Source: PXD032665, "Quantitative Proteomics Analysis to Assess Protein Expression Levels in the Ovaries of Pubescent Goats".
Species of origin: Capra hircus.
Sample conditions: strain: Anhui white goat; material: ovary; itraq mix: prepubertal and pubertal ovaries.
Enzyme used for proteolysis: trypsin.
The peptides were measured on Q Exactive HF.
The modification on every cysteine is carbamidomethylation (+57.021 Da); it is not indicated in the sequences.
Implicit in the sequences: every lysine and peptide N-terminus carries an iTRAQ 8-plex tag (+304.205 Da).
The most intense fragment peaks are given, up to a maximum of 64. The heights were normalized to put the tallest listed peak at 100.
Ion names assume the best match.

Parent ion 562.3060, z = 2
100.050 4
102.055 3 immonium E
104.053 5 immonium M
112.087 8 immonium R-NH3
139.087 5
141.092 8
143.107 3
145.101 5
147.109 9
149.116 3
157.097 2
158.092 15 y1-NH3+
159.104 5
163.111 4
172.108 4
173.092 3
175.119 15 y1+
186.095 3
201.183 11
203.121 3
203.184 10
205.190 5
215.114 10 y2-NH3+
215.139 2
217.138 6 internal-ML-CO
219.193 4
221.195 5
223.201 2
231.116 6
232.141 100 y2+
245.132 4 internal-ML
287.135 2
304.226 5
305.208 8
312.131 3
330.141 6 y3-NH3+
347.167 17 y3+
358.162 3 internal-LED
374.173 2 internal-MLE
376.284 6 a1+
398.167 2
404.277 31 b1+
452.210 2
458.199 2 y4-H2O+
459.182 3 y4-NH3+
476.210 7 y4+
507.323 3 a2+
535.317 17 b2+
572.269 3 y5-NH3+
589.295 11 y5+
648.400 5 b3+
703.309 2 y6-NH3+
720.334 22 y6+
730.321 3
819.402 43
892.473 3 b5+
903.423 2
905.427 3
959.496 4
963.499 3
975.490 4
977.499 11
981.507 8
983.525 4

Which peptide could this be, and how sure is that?
VMLEDGR - 0.99